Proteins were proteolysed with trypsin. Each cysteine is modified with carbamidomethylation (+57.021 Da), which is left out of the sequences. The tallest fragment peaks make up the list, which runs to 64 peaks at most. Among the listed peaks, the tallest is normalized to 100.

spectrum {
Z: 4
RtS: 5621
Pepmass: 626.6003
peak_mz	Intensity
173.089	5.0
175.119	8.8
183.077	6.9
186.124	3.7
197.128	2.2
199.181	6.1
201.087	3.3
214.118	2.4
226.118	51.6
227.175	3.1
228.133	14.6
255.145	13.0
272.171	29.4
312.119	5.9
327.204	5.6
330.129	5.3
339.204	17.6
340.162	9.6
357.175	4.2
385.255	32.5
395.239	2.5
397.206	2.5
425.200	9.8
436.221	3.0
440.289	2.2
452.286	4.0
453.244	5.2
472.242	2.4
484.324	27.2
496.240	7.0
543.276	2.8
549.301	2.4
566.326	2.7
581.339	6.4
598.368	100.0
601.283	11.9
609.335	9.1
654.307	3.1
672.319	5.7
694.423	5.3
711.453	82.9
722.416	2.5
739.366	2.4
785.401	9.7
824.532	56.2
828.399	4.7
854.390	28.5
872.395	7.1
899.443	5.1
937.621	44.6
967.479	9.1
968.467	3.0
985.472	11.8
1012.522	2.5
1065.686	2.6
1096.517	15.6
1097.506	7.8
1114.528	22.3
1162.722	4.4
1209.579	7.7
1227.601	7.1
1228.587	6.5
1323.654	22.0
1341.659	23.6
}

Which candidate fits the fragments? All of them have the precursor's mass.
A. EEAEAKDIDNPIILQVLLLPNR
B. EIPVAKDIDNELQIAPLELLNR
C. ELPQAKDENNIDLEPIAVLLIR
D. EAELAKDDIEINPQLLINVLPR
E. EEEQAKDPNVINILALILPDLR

Option D: EAELAKDDIEINPQLLINVLPR. Matching the b and y ions to the spectrum gives 4 for A, 1 for B, 1 for C, 17 for D and 1 for E.

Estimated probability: 0.99
Peak assignments: 175.119 y(1), 272.171 y(2), 385.255 y(3), 484.324 y(4), 598.368 y(5), 711.453 y(6), 824.532 y(7), 937.621 y(8), 1065.686 y(9), 1162.722 y(10), 201.087 b(2), 330.129 b(3), 872.395 b(8), 985.472 b(9), 1114.528 b(10), 1227.601 b(11), 1341.659 b(12), 255.145 y(2)-NH3, 581.339 y(5)-NH3, 694.423 y(6)-NH3, 183.077 b(2)-H2O, 312.119 b(3)-H2O, 425.200 b(4)-H2O, 496.240 b(5)-H2O, 739.366 b(7)-H2O, 854.390 b(8)-H2O, 967.479 b(9)-H2O, 968.467 b(9)-NH3, 1096.517 b(10)-H2O, 1097.506 b(10)-NH3, 1209.579 b(11)-H2O, 1323.654 b(12)-H2O, 173.089 a(2), 186.124 int. NV-CO, 199.181 int. LL-CO, 214.118 int. NV, 226.118 int. PQ, 227.175 int. LL, 228.133 int. IN, 327.204 int. INV, 339.204 int. PQL, 340.162 int. NPQ, 357.175 int. EIN, 440.289 int. LINV, 452.286 int. PQLL, 453.244 int. INPQ, 472.242 int. KDDI